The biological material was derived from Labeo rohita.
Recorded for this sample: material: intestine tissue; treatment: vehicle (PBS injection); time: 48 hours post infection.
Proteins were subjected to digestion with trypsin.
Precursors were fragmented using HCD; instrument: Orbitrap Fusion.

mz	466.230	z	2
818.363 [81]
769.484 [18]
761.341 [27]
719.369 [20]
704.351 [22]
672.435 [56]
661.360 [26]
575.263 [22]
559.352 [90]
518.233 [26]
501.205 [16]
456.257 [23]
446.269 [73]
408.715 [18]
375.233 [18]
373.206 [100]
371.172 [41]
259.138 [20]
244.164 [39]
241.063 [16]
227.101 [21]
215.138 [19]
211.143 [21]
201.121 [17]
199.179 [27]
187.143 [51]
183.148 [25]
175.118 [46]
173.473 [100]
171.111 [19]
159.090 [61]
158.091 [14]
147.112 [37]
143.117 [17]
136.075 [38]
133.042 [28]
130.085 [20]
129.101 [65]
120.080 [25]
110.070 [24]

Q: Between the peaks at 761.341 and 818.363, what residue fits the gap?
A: A residue mass of 57.021, that of glycine (G), matches the observed gap of 57.022.

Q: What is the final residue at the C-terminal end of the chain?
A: Lysine [K].

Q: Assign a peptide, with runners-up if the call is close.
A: IGWSDPEK (99%)

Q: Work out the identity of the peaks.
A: {"129.101": "y1-H2O", "130.085": "y1-NH3", "143.117": "a2", "147.112": "y1", "159.090": "imm W", "171.111": "b2", "373.206": "y3", "575.263": "y5", "761.341": "y6", "818.363": "y7"}

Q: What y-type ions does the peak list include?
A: y1, y3, y5, y6 and y7.

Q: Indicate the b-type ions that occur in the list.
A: b2.

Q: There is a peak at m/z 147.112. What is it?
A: You are looking at y1 at m/z 147.112, which corresponds to the last residue (K), charge 1+.